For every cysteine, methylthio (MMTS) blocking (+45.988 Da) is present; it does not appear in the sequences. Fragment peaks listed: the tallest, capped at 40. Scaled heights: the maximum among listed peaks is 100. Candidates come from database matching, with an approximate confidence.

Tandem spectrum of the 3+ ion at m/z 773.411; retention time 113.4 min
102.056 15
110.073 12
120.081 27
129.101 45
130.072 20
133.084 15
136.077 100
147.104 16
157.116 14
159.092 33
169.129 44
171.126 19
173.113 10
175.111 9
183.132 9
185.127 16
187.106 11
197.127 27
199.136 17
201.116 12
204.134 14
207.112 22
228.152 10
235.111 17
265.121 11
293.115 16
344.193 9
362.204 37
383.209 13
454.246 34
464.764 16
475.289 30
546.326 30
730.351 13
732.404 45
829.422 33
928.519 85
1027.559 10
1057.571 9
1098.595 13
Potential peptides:
1. VKDWSNVVVAYEPVWAIGTGK | 99%
Modifications: none
Molecular formula: C109H164N26O30
Monoisotopic mass: 2317.2107 Da
Share of listed intensity explained: 70%
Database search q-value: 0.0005
Residues the ladder does not order: V1-N6, P13-V14, G18-T19, G20-K21
Ions assigned: 136.08 immonium Y; 928.52 y9; 732.40 y7; 129.10 y1-H2O; 362.20 y4; 454.25 int(PVWA); 829.42 b7; 159.09 immonium W; 546.33 y6; 475.29 y5; 197.13 int(PV); 464.76 y9++; 293.12 int(YE); 185.13 int(AI); 102.06 immonium E; 204.13 y2; 1098.60 b10; 383.21 int(PVW); 730.35 b6; 187.11 y2-NH3; 1027.56 b9; 1057.57 y10; 344.19 y4-H2O

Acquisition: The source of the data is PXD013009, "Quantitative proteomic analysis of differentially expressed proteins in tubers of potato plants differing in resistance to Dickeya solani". The origin of the sample is Solanum tuberosum. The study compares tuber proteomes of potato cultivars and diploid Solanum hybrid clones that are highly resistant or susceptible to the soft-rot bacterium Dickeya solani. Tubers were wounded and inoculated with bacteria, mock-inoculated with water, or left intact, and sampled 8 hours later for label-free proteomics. Recorded for this sample: material: tuber tissue. enzyme=trypsin. Recorded on Q Exactive.